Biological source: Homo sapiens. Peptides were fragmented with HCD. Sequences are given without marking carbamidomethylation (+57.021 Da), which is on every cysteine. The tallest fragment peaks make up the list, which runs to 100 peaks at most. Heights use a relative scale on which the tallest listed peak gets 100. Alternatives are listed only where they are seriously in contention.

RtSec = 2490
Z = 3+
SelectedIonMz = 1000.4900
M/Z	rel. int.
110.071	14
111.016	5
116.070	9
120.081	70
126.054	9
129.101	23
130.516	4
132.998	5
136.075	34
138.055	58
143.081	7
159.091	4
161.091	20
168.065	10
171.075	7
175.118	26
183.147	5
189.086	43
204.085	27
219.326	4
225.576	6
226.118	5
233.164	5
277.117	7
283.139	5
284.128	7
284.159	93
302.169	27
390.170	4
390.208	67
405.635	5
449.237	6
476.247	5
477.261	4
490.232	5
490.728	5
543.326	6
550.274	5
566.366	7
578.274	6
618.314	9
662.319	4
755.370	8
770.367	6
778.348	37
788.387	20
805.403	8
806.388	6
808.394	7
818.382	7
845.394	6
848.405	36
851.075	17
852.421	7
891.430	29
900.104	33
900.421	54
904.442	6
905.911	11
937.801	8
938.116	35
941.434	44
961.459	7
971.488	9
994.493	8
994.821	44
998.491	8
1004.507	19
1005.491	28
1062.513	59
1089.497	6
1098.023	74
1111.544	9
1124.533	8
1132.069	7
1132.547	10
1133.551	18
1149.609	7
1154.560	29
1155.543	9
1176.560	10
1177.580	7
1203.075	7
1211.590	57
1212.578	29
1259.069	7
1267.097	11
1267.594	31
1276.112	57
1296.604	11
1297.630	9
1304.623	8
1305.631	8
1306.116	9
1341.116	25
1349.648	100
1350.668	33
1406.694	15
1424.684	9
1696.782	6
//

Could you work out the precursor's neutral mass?
2998.448 Da; that is (m/z − 1.00728) times 3.

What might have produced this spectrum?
{"STIFENLANKADRDQYELLCLDNTR": "high"}

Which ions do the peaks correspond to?
imm. F at 120.08 | imm. Y at 136.08 | a2 at 161.09 | b2-H2O at 171.08 | y1 at 175.12 | b2 at 189.09 | internal FE at 277.12 | b3-H2O at 284.16 | b3 at 302.17 | y3 at 390.21 | b4 at 449.24 | b5 at 578.27 | y5 at 618.31 | y12²⁺ at 770.37 | y6 at 778.35 | b14²⁺ at 788.39 | b7 at 805.40 | y13²⁺ at 848.41 | b15²⁺ at 852.42 | y7 at 891.43 | y14²⁺ at 905.91 | y15²⁺ at 941.43 | precursor-H2O³⁺ at 994.49 | precursor-NH3³⁺ at 994.82 | b17²⁺ at 998.49 | y8 at 1004.51 | y16²⁺ at 1005.49 | y17²⁺ at 1062.51 | y18-NH3²⁺ at 1089.50 | y18²⁺ at 1098.02 | b19²⁺ at 1111.54 | y9 at 1133.55 | y19²⁺ at 1154.56 | y20-NH3²⁺ at 1203.08 | y20²⁺ at 1211.59 | y21-H2O²⁺ at 1267.10 | y21-NH3²⁺ at 1267.59 | y21²⁺ at 1276.11 | y10 at 1296.60 | b12 at 1304.62 | b22²⁺ at 1305.63 | y22-NH3²⁺ at 1341.12 | y22²⁺ at 1349.65 | y11-H2O at 1406.69 | y11 at 1424.68

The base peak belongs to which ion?
At m/z 1349.648: y22²⁺, corresponding to the last 22 residues (FENLANKADRDQYELLCLDNTR), charge 2+.